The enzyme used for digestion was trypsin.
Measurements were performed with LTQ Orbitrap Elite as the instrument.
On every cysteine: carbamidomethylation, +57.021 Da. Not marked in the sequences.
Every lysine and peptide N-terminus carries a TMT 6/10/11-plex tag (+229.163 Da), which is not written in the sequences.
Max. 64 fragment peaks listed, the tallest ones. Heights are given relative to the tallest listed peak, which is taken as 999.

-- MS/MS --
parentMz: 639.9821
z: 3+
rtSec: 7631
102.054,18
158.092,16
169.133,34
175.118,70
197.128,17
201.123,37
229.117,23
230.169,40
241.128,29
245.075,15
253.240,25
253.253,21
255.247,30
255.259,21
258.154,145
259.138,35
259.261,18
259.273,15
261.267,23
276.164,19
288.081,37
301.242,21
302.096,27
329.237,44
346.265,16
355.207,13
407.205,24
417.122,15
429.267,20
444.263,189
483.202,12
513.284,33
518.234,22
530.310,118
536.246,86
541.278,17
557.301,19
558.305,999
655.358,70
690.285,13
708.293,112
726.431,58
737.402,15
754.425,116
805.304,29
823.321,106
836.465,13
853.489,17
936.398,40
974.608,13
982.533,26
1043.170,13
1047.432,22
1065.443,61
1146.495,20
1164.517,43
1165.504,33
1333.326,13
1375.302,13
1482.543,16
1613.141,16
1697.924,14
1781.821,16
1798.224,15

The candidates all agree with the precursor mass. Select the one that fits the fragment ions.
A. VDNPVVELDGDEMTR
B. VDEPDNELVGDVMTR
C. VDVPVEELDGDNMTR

It's A: VDNPVVELDGDEMTR.

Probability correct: 99%
What each peak is: imm. E 102.054, y1-NH3 158.092, int(PV-CO) 169.133, y1 175.118, int(PV) 197.128, int(VE-CO) 201.123, int(VE) 229.117, whole tag 230.169, int(DE) 245.075, y2-H2O 258.154, y2-NH3 259.138, y2 276.164, int(DGD) 288.081, a1 301.242, int(GDE) 302.096, b1 329.237, y3 407.205, int(DGDE) 417.122, b2 444.263, y4-H2O 518.234, a3 530.310, y4 536.246, b3-NH3 541.278, b3 558.305, b4 655.358, y6-H2O 690.285, y6 708.293, a5 726.431, b5-NH3 737.402, b5 754.425, y7-H2O 805.304, y7 823.321, b6-NH3 836.465, b6 853.489, y8 936.398, b7 982.533, y9-H2O 1047.432, y9 1065.443, y10-H2O 1146.495, y10 1164.517